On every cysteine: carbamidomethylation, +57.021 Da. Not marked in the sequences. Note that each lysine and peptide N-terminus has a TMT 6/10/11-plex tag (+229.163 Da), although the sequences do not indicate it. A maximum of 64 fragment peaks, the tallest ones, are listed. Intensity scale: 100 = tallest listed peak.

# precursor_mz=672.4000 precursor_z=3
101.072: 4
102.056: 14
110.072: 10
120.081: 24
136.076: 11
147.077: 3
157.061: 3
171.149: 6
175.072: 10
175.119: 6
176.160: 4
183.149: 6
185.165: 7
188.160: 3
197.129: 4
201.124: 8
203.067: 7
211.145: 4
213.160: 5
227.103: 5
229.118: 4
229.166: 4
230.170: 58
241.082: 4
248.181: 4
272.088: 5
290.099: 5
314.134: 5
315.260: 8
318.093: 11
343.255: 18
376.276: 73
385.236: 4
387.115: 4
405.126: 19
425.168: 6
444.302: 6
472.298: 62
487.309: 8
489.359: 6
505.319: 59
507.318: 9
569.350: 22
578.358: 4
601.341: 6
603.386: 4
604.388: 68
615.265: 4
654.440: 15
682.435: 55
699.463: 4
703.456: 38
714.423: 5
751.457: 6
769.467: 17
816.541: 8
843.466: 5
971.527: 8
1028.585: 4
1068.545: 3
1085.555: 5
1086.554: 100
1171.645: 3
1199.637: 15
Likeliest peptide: LEPISSDDLLVVEK - confident
Precursor mass error: +8.8 ppm
Matched intensity: 84%
Backbone bonds with an ion: 12 of 13
Organism: Mus musculus
Fragment matches: 102.06: imm E, 147.08: int SS-CO, 157.06: int SS-H2O, 175.07: int SS, 183.15: int PI-CO, 185.17: int LV-CO, 201.12: int IS, 203.07: int SD, 211.15: int PI, 213.16: int LV, 227.10: int EP, 229.12: int DL, 230.17: whole tag, 272.09: int SSD-H2O, 290.10: int SSD, 315.26: a1, 318.09: int SDD, 343.26: b1, 376.28: y1, 405.13: int SSDD, 444.30: a2, 472.30: b2, 487.31: y2-H2O, 505.32: y2, 569.35: b3, 604.39: y3, 615.27: int PISSDD, 654.44: a4, 682.44: b4, 703.46: y4, 751.46: b5-H2O, 769.47: b5, 816.54: y5, 971.53: b7, 1068.55: b8-H2O, 1086.55: b8, 1171.65: a9, 1199.64: b9

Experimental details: Organism: Mus musculus. Experimental condition: material: skeletal muscle. Proteins were subjected to digestion with trypsin. MS instrument: Q Exactive HF.